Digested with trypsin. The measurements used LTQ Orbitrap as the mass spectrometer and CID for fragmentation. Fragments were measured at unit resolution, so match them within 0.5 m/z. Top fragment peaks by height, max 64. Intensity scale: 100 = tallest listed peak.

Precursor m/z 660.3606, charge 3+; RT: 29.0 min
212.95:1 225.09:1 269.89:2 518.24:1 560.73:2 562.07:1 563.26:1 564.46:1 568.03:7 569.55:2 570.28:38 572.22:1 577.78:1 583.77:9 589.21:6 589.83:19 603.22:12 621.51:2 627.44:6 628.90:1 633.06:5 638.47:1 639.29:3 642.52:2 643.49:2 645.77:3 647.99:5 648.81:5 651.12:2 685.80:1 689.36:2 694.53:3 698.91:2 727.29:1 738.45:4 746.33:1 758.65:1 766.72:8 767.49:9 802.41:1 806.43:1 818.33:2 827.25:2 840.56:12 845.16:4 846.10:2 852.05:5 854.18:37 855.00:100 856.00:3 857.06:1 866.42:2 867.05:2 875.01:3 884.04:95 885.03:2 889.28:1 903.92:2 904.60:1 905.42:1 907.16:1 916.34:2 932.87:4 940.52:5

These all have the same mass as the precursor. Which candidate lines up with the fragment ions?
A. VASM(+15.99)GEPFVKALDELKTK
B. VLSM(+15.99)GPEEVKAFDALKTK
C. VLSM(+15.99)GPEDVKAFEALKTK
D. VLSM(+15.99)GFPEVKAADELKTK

Selected: C, VLSM(+15.99)GPEDVKAFEALKTK. Ion matches (b and y): 7 for A, 10 for B, 17 for C and 11 for D.

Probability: 0.99
Identified fragments: 568.03 y10^2; 583.77 y16-18^3; 589.83 y16^3; 645.77 b12^2; 738.45 y13^2; 766.72 y14^2; 840.56 y15^2; 875.01 y16-18^2; 884.04 y16^2; 940.52 y17^2